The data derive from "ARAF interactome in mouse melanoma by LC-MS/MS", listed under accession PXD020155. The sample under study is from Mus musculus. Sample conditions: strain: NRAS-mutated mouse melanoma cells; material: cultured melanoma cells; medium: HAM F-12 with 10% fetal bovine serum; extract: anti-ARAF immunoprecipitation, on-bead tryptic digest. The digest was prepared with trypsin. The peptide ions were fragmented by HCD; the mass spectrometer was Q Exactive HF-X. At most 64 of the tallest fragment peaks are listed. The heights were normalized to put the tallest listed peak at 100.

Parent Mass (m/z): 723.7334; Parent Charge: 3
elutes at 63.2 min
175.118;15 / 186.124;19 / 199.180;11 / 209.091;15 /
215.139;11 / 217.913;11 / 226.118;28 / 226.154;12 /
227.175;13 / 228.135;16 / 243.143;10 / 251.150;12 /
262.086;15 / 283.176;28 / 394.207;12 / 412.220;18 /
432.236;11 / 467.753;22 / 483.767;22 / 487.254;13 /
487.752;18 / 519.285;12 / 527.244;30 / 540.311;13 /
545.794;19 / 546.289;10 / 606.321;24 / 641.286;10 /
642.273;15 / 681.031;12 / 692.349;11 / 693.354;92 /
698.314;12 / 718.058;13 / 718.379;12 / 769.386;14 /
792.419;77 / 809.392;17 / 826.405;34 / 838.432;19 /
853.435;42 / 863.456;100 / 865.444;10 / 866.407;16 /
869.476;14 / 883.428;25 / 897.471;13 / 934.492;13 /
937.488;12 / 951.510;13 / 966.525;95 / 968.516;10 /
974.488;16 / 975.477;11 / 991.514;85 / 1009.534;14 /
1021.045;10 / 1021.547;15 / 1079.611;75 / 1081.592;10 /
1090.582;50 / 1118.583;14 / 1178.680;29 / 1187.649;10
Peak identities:
* 175.118 = y1
* 199.180 = internal LI-CO
* 226.118 = internal PAG
* 226.154 = b2
* 227.175 = internal LI
* 228.135 = internal VQ
* 432.236 = y8^2
* 483.767 = b10^2
* 487.254 = y9-H2O^2
* 487.752 = y9-NH3^2
* 519.285 = y4
* 540.311 = b11^2
* 545.794 = y10^2
* 606.321 = y5
* 681.031 = y20^3
* 693.354 = y6
* 718.058 = precursor-NH3^3
* 792.419 = y7
* 853.435 = b9
* 863.456 = y8
* 869.476 = b18^2
* 966.525 = b10
* 974.488 = y9-NH3
* 991.514 = y9
* 1021.045 = y20^2
* 1021.547 = y20^2 iso1
* 1079.611 = b11
* 1090.582 = y10
* 1178.680 = b12
Peptide call: KPAGPSVSELIVQAVSSSKER (0.99)
Protein: Histone H1.1 (H1-1, P43275); Protein's organism: Mus musculus; Neutral mass: 2168.178 Da